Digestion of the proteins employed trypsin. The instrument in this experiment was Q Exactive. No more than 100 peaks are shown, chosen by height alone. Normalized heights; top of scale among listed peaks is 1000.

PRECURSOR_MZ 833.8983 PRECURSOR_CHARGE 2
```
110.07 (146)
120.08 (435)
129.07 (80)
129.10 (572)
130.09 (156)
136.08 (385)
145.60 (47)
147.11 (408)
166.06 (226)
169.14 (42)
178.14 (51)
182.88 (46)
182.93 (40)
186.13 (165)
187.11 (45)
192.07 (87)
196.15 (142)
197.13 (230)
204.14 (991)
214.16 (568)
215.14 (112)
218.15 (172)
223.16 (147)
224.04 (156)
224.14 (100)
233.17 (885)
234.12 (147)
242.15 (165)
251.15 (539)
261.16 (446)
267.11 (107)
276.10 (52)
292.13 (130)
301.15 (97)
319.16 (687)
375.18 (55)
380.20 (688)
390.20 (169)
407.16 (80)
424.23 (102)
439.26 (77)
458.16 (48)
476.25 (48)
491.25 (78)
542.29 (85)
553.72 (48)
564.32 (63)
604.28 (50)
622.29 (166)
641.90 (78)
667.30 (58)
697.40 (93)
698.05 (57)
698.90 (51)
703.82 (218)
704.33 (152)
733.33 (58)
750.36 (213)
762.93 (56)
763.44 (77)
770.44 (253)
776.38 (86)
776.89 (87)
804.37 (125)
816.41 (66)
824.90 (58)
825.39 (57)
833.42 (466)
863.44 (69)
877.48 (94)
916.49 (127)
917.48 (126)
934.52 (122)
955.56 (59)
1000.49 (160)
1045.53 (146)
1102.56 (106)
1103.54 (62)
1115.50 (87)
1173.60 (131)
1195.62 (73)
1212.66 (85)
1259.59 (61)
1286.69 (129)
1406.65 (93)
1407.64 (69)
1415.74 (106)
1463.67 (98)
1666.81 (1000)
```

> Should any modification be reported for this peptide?
Yes, namely deamidation on N12.

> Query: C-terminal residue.
It is lysine (K).

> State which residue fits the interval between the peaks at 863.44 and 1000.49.
With a residue mass of 137.06, histidine (H) matches the gap of 137.05.

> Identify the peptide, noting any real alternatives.
FIYQDHIQMTAN[Deamidated]GK, 99%

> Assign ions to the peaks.
147.11: y1+ | 204.14: y2+ | 319.16: y3+ | 390.20: y4+ | 491.25: y5+ | 622.29: y6+ | 750.36: y7+ | 863.44: y8+ | 1000.49: y9+ | 1115.50: y10+ | 1406.65: y12+ | 703.82: y12++ | 261.16: b2+ | 424.23: b3+ | 667.30: b5+ | 804.37: b6+ | 1045.53: b8+ | 1463.67: b12+ | 129.10: y1-H2O+ | 130.09: y1-NH3+ | 186.13: y2-H2O+ | 187.11: y2-NH3+ | 301.15: y3-H2O+ | 604.28: y6-H2O+ | 733.33: y7-NH3+ | 1259.59: b10-H2O+ | 233.17: a2+ | 776.38: a6+ | 824.90: p-H2O++ | 825.39: p-NH3++ | 1666.81: p+ | 214.16: internal IQ-CO | 223.16: internal HI-CO | 242.15: internal IQ | 251.15: internal HI | 292.13: internal YQ | 407.16: internal YQD | 110.07: Imm-H | 120.08: Imm-F | 136.08: Imm-Y

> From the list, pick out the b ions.
b2, b3, b5, b6, b8 and b12.

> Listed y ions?
y1, y2, y3, y4, y5, y6, y7, y8, y9, y10 and y12.

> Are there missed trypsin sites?
There are none.

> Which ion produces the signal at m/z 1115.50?
m/z 1115.50 is identified as y10+, representing the last 10 residues (DHIQMTANGK), charge 1+.